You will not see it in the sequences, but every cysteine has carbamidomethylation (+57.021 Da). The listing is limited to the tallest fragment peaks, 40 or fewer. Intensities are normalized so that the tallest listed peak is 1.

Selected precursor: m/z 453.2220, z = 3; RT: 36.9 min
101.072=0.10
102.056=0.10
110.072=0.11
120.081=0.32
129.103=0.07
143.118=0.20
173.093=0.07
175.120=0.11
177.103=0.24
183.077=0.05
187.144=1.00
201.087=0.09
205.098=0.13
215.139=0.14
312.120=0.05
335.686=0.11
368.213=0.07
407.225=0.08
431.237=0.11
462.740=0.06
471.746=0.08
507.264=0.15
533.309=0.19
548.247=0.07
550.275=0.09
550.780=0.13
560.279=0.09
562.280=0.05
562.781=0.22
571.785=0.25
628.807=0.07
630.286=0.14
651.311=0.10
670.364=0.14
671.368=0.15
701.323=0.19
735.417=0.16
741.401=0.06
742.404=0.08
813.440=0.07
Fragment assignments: 175.120 = y1, 431.237 = y3, 560.279 = y4, 628.807 = y9^2+, 651.311 = b5, 101.072 = Q immonium, 102.056 = E immonium, 120.081 = F immonium
Match: TTRYEFEQQR
Certainty: 90%
Modifications: none; Mass error: +1.4 ppm; Explained intensity: 17%; Backbone bonds with an ion: 5 of 9; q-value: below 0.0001; Protein match: NAD kinase 2, mitochondrial (Nadk2, Q8C5H8); Protein positions: 65-74; Organism: Mus musculus; Observed mass: 1356.644 Da

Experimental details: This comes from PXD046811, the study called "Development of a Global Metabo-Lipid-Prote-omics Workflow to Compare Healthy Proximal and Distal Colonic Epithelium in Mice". Species sampled: Mus musculus. The sample: genotype: wild type; health: healthy. Proteolysis: trypsin. Measured on Q Exactive HF-X (HCD).